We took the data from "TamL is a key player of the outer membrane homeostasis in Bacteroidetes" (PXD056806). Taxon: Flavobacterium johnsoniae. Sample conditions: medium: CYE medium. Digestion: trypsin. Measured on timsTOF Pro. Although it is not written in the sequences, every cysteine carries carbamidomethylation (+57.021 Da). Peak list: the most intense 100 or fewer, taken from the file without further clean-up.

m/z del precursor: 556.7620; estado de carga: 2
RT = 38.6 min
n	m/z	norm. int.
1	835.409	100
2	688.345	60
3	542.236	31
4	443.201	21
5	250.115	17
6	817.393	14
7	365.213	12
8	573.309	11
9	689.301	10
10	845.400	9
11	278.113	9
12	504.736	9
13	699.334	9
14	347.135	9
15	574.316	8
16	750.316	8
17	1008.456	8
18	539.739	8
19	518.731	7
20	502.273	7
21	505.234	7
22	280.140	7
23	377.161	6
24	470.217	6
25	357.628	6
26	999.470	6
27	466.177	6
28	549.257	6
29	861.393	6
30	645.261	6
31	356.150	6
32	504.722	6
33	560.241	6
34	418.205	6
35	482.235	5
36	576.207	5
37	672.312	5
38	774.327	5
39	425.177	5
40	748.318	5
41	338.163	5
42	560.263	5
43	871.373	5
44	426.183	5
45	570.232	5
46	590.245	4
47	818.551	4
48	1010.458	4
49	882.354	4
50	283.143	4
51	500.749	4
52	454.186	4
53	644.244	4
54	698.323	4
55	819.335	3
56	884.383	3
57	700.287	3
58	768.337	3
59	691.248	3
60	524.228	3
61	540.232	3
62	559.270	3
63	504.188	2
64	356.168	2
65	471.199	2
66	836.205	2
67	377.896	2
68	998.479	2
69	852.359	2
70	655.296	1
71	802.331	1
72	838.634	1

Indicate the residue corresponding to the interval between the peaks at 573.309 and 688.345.
A difference of 115.036 is observed; it matches aspartate (D), residue mass 115.027.

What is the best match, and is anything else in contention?
NYFDAHAFK, probability 99%

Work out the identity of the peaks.
  250.115 a2
  278.113 b2
  280.140 internal AHA
  356.168 internal HAF
  365.213 y3
  418.205 y7^2
  425.177 b3
  502.273 y4
  573.309 y5
  574.316 y5+i
  688.345 y6
  748.318 b6
  802.331 b7-17
  817.393 y7-18
  819.335 b7
  835.409 y7
  998.479 y8

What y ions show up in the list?
y3, y4, y5, y6, y7 and y8.

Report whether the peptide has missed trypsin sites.
It has none.

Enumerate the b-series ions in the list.
b2, b3, b6 and b7.

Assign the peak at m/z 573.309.
The identity of the m/z 573.309 peak is y5: the last 5 residues (AHAFK), charge 1+.